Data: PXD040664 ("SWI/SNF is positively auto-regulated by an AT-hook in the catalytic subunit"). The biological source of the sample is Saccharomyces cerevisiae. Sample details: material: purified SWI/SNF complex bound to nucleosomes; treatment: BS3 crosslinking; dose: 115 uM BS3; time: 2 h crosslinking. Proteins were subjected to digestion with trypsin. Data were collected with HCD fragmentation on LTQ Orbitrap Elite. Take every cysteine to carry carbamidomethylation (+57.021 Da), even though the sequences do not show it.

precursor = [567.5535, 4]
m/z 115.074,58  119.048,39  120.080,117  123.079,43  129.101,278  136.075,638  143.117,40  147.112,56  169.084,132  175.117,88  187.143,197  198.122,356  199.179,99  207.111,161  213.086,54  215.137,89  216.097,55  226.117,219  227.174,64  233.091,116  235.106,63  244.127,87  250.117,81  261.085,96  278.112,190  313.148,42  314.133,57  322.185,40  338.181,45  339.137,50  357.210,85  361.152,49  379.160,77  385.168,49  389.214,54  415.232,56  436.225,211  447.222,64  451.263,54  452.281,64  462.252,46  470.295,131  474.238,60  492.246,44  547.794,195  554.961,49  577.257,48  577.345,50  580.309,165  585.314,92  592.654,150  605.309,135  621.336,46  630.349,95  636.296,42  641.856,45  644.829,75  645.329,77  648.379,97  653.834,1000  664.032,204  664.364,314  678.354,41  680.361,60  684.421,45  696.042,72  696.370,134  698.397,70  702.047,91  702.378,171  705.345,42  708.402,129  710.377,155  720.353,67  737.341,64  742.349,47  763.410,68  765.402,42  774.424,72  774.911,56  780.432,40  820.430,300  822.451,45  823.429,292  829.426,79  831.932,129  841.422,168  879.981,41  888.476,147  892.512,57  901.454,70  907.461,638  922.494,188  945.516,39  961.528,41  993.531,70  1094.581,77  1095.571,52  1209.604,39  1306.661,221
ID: YNTILDKIPDTAVDKELYR [0.99]
Molecular formula: C102H163N25O33; Calculated monoisotopic mass: 2266.1845 Da; Intensity explained: 59%; Bonds covered: 18 of 18; Source protein: Syntaxin-8 (SYN8, P31377); Residues: 63-81; Protein's organism: Saccharomyces cerevisiae; Precursor neutral mass: 2266.185 Da; Order not shown by the fragments: none
Fragment matches: 653.834: y11^2, 136.075: Imm-Y, 664.364: y17^3 M+1, 823.429: y6, 1306.661: y11, 436.225: y11^3, 664.032: y17^3, 187.143: internal TI-28, 547.794: y9^2, 278.112: b2, 922.494: y7, 702.378: y18^3 M+1, 580.309: y4, 710.377: y12^2, 592.654: y15^3, 888.476: y15^2, 605.309: y10^2, 470.295: internal ILDK, 708.402: y5, 831.932: y14^2, 199.179: internal IL-28, 261.085: b2-17, 630.349: y16^3, 702.047: y18^3, 215.137: internal TI, 175.117: y1, 244.127: internal DK, 357.210: internal LDK, 250.117: a2, 1094.581: y9, 379.160: b3, 645.329: y11-17^2, 644.829: y11-18^2, 774.424: y13^2, 993.531: y8, 720.353: b6, 227.174: internal IL, 474.238: b4-18, 314.133: internal PDT, 216.097: internal NT, 213.086: internal PD, 451.263: y3, 361.152: b3-18, 554.961: y14^3, 385.168: internal PDTA, 338.181: y2, 492.246: b4, 961.528: b8, 1209.604: y10